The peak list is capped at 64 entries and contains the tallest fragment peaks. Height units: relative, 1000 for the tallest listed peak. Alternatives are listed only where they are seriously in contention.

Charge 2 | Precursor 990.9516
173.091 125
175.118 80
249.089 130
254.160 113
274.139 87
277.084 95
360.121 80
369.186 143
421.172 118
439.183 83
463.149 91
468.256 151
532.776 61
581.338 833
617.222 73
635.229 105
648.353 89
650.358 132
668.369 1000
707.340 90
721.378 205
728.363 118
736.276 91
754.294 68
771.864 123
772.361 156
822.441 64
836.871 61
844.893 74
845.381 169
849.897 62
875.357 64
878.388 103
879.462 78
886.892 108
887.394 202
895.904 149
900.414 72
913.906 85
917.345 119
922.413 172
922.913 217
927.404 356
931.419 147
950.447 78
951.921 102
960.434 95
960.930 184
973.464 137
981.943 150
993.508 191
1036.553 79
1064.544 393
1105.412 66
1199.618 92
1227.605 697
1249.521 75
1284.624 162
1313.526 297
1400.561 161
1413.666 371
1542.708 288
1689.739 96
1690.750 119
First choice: RPDVISPGGNAYGEEM[Oxidation]TAT
Probability: 0.99
Mods: oxidation on M16
Chemical formula: C82H129N23O32S
Monoisotopic mass: 1979.8895 Da
Share of listed intensity explained: 79%
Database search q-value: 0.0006
Neutral mass: 1979.889 Da
Termini: one end was not made by the enzyme
Assignments: 439.183 [y4], 754.294 [y7], 917.345 [y8], 1313.526 [y13], 1400.561 [y14], 254.160 [b2], 369.186 [b3], 468.256 [b4], 581.338 [b5], 668.369 [b6], 822.441 [b8], 879.462 [b9], 993.508 [b10], 1064.544 [b11], 532.776 [b11 2+], 1227.605 [b12], 1284.624 [b13], 1413.666 [b14], 707.340 [b14 2+], 1542.708 [b15], 771.864 [b15 2+], 1689.739 [b16], 845.381 [b16 2+], 895.904 [b17 2+], 931.419 [b18 2+], 173.091 [y2-H2O], 274.139 [y3-H2O], 421.172 [y4-H2O], 736.276 [y7-H2O], 1249.521 [y13-CH4SO], 650.358 [b6-H2O], 836.871 [b16-NH3 2+], 886.892 [b17-H2O 2+], 887.394 [b17-NH3 2+], 922.413 [b18-H2O 2+], 922.913 [b18-NH3 2+], 1036.553 [a11], 1199.618 [a12], 981.943 [precursor-H2O 2+], 249.089 [int M[Oxidation]T], 277.084 [int EM[Oxidation]], 463.149 [int GEEM[Oxidation]], 772.361 [b15 2+ iso1], 1690.750 [b16 iso1]

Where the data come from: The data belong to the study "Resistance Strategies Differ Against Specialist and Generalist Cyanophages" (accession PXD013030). Experimental condition: organism: Synechococcus; treatment: cyanophage infection. Protein cleavage by trypsin. Acquired on Q Exactive with HCD.